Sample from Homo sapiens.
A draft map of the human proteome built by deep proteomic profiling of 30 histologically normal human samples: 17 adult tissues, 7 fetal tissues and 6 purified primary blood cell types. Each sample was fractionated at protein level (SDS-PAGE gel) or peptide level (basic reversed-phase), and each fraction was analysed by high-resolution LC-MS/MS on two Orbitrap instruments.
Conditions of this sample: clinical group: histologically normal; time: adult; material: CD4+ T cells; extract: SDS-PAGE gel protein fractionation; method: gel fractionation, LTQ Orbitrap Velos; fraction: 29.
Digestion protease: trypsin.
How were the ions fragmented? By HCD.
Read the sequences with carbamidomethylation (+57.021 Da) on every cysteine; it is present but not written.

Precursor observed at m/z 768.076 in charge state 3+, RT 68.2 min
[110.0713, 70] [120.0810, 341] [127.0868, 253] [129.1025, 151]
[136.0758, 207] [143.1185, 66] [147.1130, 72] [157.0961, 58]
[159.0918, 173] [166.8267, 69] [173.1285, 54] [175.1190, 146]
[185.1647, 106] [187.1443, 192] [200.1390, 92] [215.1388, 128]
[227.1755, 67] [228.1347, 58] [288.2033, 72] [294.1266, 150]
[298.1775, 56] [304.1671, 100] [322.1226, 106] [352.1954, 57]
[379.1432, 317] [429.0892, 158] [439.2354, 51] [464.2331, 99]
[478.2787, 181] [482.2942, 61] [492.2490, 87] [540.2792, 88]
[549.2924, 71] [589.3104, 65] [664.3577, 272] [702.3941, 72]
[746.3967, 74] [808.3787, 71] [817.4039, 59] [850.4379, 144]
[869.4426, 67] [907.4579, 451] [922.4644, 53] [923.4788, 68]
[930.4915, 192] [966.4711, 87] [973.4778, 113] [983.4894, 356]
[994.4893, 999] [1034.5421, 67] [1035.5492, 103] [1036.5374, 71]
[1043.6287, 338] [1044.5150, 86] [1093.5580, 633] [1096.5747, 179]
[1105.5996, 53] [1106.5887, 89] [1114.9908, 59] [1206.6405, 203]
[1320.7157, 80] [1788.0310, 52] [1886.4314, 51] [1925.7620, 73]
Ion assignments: y(1) +R = 175.12; y(4) +GFV = 478.28; y(5) +W = 664.36; y(6) +W = 850.44; y(7) +G = 907.46; y(8) +S = 994.49; y(9) +V = 1093.56; y(10) +L = 1206.64; b(2) +TI = 215.14; b(3) +H = 352.20; b(5) +TS = 540.28; b(8) +TGK(carb) = 869.44; b(9) +N = 983.49; b(9)++ = 492.25; b(10) +L = 1096.57; b(9)-NH3 = 966.47; a(2) = 187.14; internal-NL-CO = 200.14; internal-LL = 227.18; internal-NL = 228.13; internal-GFV = 304.17; imm(H) = 110.07; imm(F) = 120.08; imm(W) = 159.09
Candidate: TIHTSTGK(carb)NLLVSGWWGFVR, 85%; or (carb)-TIHTSTGKNLLVSGWWGFVR, 15%
These differ only in where the modification sits.
Mods: carbamylation on K8
Calculated mass: 2301.2018 Da
Explained intensity: 56%
Species: Homo sapiens
Neutral mass: 2301.206 Da